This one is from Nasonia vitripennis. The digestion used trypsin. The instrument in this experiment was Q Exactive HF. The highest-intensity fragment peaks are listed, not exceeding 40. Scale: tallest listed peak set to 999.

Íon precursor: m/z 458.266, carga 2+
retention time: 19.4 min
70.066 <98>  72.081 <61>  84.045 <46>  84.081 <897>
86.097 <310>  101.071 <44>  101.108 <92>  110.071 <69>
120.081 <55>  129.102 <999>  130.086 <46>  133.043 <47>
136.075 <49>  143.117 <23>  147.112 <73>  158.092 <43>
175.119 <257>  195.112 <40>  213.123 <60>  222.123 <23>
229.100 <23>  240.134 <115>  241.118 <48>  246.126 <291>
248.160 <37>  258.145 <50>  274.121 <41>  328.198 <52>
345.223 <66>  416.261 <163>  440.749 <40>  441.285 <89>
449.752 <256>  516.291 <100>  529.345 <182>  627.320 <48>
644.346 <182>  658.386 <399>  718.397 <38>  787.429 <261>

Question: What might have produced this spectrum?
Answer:
1) KEEIAGIR, 0.99

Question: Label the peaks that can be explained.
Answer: y1 at 175.119, y3 at 345.223, y4 at 416.261, y5 at 529.345, y6 at 658.386, y7 at 787.429, b2 at 258.145, y1-NH3 at 158.092, y3-NH3 at 328.198, b2-H2O at 240.134, b2-NH3 at 241.118, a1 at 101.108, prec-NH3++ at 449.752, immonium E-H2O at 84.045, immonium K-NH3 at 84.081, immonium L/I at 86.097

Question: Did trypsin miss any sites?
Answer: No cut occurred after K1, so the count is 1.

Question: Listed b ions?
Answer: b2.